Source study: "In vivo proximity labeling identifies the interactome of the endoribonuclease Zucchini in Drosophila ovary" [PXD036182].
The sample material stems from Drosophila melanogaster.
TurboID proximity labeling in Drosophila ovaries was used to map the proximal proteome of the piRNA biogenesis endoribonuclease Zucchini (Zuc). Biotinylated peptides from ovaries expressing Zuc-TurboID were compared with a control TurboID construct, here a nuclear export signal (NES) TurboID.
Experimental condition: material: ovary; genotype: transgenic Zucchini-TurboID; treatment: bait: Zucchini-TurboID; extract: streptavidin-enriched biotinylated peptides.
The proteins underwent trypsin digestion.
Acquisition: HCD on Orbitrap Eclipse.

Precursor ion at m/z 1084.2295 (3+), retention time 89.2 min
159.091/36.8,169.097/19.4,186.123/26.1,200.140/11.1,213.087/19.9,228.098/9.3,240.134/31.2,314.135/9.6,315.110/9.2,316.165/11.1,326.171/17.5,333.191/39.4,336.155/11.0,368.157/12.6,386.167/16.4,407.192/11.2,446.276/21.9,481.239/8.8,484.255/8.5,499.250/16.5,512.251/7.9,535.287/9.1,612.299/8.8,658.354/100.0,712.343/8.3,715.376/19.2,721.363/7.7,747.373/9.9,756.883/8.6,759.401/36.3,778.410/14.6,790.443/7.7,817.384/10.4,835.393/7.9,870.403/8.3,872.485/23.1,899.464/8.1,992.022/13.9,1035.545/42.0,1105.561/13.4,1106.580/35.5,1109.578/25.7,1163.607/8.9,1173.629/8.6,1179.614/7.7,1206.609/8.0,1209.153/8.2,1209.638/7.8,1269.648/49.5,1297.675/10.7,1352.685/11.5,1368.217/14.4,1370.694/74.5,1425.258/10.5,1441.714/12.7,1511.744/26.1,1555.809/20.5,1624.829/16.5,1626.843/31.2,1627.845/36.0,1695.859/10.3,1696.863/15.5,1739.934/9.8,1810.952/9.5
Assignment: GSTGTLGNFAKATYAAIAK(cam)TYAYLTPDLWK (prob. 90%)
PTMs: carbamidomethylation on K19; Chemical formula: C151H228N36O44; Monoisotopic mass: 3249.6710 Da; Intensity explained: 72%; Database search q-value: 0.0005; Source protein: Small ribosomal subunit protein uS5 (RpS2, P31009); Taxon: Drosophila melanogaster; Neutral mass: 3249.667 Da; Stretches of unproven order: G1-F9, A10-A12, Y14-A16, P26-D27, W29-K30
Peaks accounted for:
159.091,imm W
200.140,internal AK
213.087,internal PD
228.098,b3-H2O
314.135,internal TPD
316.165,y2-NH3
326.171,internal PDL
333.191,y2
336.155,internal ATY
386.167,b5-H2O
407.192,internal ATYA
446.276,y3
499.250,b6-H2O
512.251,internal PDLW
658.354,y5
712.343,b15-NH3²⁺
747.373,b16-H2O²⁺
759.401,y6
778.410,y12²⁺
817.384,b9-H2O
835.393,b9
872.485,y7
1035.545,y8
1105.561,b12
1106.580,y9
1206.609,b13
1269.648,y10
1352.685,y11-H2O
1370.694,y11
1511.744,b16
1555.809,y12
1624.829,b17
1626.843,y13
1627.845,y13+i
1695.859,b18
1696.863,b18+i
1739.934,y14